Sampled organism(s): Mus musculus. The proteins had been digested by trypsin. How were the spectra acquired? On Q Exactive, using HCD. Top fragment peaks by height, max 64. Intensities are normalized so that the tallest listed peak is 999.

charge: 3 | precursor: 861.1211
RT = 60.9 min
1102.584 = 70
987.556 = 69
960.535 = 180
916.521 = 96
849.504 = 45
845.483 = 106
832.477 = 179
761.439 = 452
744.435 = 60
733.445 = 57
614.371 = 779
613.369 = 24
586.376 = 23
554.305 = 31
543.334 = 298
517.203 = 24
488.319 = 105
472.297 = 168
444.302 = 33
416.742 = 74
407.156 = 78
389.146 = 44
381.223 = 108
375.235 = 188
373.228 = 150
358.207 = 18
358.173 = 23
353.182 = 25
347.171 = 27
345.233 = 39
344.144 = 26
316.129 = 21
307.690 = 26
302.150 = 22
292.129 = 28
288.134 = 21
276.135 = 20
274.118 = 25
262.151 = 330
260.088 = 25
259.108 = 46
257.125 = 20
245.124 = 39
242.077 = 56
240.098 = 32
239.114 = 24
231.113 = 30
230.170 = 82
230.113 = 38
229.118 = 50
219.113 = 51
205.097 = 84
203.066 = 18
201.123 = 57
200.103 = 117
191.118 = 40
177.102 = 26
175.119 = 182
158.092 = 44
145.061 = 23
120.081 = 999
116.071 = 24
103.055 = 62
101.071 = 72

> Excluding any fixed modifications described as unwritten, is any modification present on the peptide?
Yes, it is modified: a TMT 6/10/11-plex tag on the N-terminus and methylation on E1.

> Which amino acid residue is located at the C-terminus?
Arginine, R.

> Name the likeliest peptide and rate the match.
(tmt)-E(me)VAAFAQFGSDLDAATQQLLSR (good)

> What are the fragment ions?
175.119 (y1+) | 262.151 (y2+) | 375.235 (y3+) | 488.319 (y4+) | 744.435 (y6+) | 845.483 (y7+) | 916.521 (y8+) | 987.556 (y9+) | 1102.584 (y10+) | 373.228 (b1+) | 472.297 (b2+) | 543.334 (b3+) | 614.371 (b4+) | 761.439 (b5+) | 832.477 (b6+) | 960.535 (b7+) | 158.092 (y1-NH3+) | 245.124 (y2-NH3+) | 358.207 (y3-NH3+) | 345.233 (a1+) | 444.302 (a2+) | 586.376 (a4+) | 733.445 (a5+) | 145.061 (internal-GS) | 177.102 (internal-FG-CO) | 191.118 (internal-AF-CO) | 200.103 (internal-AQ) | 201.123 (internal-LS) | 203.066 (internal-SD) | 205.097 (internal-FG) | 219.113 (internal-AF) | 229.118 (internal-DL) | 230.113 (internal-TQ) | 242.077 (internal-GSD-H2O) | 257.125 (internal-QQ) | 260.088 (internal-GSD) | 274.118 (internal-FGS-H2O) | 276.135 (internal-QF) | 292.129 (internal-FGS) | 344.144 (internal-DLD) | 347.171 (internal-FAQ) | 358.173 (internal-TQQ) | 407.156 (internal-FGSD) | 101.071 (Q immonium) | 120.081 (F immonium) | 230.170 (cleaved tag)

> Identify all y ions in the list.
y1, y2, y3, y4, y6, y7, y8, y9 and y10.

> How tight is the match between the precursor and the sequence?
m/z calculated: 861.1202. Resulting error: +1.1 ppm.